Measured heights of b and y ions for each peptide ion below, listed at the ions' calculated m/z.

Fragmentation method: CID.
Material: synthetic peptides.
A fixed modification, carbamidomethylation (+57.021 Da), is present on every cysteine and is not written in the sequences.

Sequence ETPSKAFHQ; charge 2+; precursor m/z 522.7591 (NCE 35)
231.098 3 b2
284.135 3 y2
407.714 100 y7 2+
449.725 6 b8 2+
458.238 26 y8 2+
502.241 6 y4
630.336 3 y5
814.421 24 y7
898.442 6 b8

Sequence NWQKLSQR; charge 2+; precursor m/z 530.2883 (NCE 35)
175.119 10 y1
301.130 20 b2
303.178 10 y2
380.227 3 y6 2+
390.210 70 y3
429.188 33 b3
443.233 7 b7 2+
473.267 63 y7 2+
503.294 100 y4
557.283 10 b4
631.389 87 y5
670.367 23 b5
757.399 7 b6
759.447 93 y6
885.458 7 b7

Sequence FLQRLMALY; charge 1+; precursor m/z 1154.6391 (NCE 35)
389.218 3 b3
545.319 26 b4
658.404 8 b5
766.428 10 y6
789.444 13 b6
860.481 40 b7
894.487 6 y7
973.565 100 b8
1007.571 3 y8

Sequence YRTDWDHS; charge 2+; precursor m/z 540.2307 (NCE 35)
243.109 17 y2
320.172 6 b2
358.136 4 y3
419.180 2 b6 2+
421.219 7 b3
458.699 4 y7 2+
487.709 100 b7 2+
536.246 9 b4
659.242 4 y5
722.326 6 b5
760.290 6 y6
837.353 56 b6

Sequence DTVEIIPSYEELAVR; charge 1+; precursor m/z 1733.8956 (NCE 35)
587.351 4 y5
879.457 1 y7
1063.542 8 y9
1176.626 4 y10
1289.710 21 y11
1418.753 2 y12
1517.821 4 y13
1618.869 100 y14

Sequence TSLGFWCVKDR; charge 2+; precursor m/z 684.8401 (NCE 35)
290.146 8 y2
359.193 3 b4
418.241 13 y3
432.213 7 y6 2+
505.747 7 y7 2+
506.261 10 b5
517.309 12 y4
534.258 58 y8 2+
590.800 100 y9 2+
634.316 31 y10 2+
677.340 34 y5
692.340 2 b6
852.371 2 b7
863.419 77 y6
951.439 3 b8
1010.488 23 y7
1067.509 52 y8
1079.534 2 b9
1180.593 9 y9
1194.561 20 b10

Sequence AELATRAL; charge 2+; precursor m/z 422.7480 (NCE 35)
132.102 5 y1
201.087 52 b2
203.139 10 y2
314.171 32 b3
321.682 2 b6 2+
322.708 26 y6 2+
357.201 11 b7 2+
359.240 8 y3
385.208 21 b4
387.229 4 y7 2+
460.288 37 y4
486.256 4 b5
531.325 62 y5
642.357 18 b6
644.409 100 y6
713.394 16 b7

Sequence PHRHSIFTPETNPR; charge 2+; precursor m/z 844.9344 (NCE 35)
272.172 17 y2
386.215 4 y3
391.220 16 b3
487.262 63 y4
528.279 24 b4
601.807 3 b10 2+
615.311 7 b5
616.305 9 y5
649.828 3 y11 2+
709.352 7 b12 2+
713.358 53 y6
728.395 62 b6
757.879 18 b13 2+
796.408 63 y13 2+
814.405 38 y7
875.464 9 b7
961.474 14 y8
976.511 9 b8
1074.558 12 y9
1161.590 24 y10
1202.607 51 b10
1298.649 100 y11
1303.654 7 b11
1417.697 30 b12
1514.750 8 b13

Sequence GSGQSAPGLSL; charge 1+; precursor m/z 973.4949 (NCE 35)
486.292 100 y5
488.210 2 b6
557.329 9 y6
644.361 4 y7
755.368 37 b9
829.441 3 y9
842.400 20 b10

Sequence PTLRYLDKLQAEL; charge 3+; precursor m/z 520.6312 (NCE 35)
199.108 3 b2
234.650 1 b4 2+
261.145 2 y2
316.182 1 b5 2+
332.182 2 y3
372.724 4 b6 2+
430.237 7 b7 2+
460.240 2 y4
465.269 5 y8 2+
468.293 19 b4
494.285 5 b8 2+
550.827 9 b9 2+
573.324 1 y5
614.856 20 b10 2+
624.851 4 y10 2+
631.356 4 b5
650.375 19 b11 2+
681.393 36 y11 2+
701.419 6 y6
714.896 100 b12 2+
731.917 37 y12 2+
744.440 7 b6
816.446 4 y7
859.467 9 b7

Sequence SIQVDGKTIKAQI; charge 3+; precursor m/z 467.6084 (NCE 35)
201.123 10 b2
329.182 4 b3
337.216 1 y6 2+
401.263 5 y7 2+
415.224 1 b8 2+
428.250 2 b4
429.774 8 y8 2+
459.293 3 y4
487.287 3 y9 2+
535.814 2 b10 2+
536.822 12 y10 2+
543.277 3 b5
572.377 1 y5
600.851 100 y11 2+
635.362 7 b12 2+
657.393 9 y12 2+
673.424 1 y6